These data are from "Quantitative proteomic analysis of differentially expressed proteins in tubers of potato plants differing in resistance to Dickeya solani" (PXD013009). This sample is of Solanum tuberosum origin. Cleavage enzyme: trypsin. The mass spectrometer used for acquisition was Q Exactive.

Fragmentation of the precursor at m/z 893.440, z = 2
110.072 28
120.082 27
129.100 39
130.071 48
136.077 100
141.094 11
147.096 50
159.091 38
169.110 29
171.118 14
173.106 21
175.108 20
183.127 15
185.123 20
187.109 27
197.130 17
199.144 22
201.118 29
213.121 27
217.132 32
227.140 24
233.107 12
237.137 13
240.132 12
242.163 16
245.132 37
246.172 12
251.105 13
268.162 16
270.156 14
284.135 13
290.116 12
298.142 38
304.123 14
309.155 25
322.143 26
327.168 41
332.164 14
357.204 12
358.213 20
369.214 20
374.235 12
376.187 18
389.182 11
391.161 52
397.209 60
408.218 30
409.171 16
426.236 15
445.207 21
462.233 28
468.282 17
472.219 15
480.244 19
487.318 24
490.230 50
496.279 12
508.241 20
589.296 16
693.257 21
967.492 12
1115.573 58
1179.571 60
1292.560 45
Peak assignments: y3 +QVK (374.24), y4 +I (487.32), y8 (967.49), y10 +PD (1179.57), b3 +TGY (322.14), b4 +S (409.17), b5 +V (508.24), y1-H2O (129.10), y10-CH4SO (1115.57), b4-H2O (391.16), b5-H2O (490.23), b6-H2O (589.30), a5 (480.24), int FDI (376.19), int PDAM(ox)FD (693.26), imm F (120.08), imm Y (136.08)
Ranked matches: {"TGYSVVPDAM(ox)FDIQVK": "highly likely, 90%"}
Elemental formula: C80H124N18O26S | Calculated mass: 1784.8655 Da | Share of listed intensity explained: 34% | Bonds covered: 7 of 15 | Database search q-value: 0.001 | Precursor neutral mass: 1784.865 Da | Stretches of unproven order: T1-Y3, P7-D8, A9-D12, Q14-K16